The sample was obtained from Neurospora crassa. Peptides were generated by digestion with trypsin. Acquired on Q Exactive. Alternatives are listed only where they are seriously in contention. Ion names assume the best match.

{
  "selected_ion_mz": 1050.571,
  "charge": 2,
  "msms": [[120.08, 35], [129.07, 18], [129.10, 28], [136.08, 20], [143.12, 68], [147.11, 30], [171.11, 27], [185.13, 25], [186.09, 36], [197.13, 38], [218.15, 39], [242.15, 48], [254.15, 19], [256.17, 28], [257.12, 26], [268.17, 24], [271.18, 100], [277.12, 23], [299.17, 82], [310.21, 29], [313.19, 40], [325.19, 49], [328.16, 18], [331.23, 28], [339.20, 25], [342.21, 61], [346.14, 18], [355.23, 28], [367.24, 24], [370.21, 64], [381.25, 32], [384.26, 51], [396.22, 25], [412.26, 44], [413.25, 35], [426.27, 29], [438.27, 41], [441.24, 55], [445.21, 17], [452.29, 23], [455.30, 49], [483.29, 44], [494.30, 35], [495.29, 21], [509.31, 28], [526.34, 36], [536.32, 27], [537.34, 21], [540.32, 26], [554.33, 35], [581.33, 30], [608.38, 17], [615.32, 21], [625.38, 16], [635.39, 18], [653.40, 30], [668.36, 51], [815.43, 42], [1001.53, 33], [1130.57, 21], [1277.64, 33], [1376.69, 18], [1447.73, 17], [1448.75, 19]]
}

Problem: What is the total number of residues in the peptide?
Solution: Length: 21 residues.

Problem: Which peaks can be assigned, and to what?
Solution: 147.11 -> y1 +K | 218.15 -> y2 +A | 331.23 -> y3 +L | 494.30 -> y4 +Y | 581.33 -> y5 +S | 668.36 -> y6 +S | 815.43 -> y7 +F | 1001.53 -> y9 +SV | 1130.57 -> y10 +E | 1277.64 -> y11 +F | 1447.73 -> y13 +AV | 129.07 -> b2 +GA | 186.09 -> b3 +G | 299.17 -> b4 +I | 412.26 -> b5 +L | 483.29 -> b6 +A | 554.33 -> b7 +A | 653.40 -> b8 +V | 129.10 -> y1-H2O | 536.32 -> b7-H2O | 635.39 -> b8-H2O | 271.18 -> a4 | 384.26 -> a5 | 455.30 -> a6 | 526.34 -> a7 | 242.15 -> internal AGI | 256.17 -> internal LAA | 313.19 -> internal AAVA | 355.23 -> internal AGIL | 120.08 -> Imm-F | 136.08 -> Imm-Y

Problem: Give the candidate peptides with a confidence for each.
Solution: GAGILAAVAVFESVFSSYLAK - almost certain, 99%

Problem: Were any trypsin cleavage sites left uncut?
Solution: No missed cleavages.

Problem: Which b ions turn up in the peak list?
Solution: b2, b3, b4, b5, b6, b7 and b8.

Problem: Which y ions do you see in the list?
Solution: y1, y2, y3, y4, y5, y6, y7, y9, y10, y11 and y13.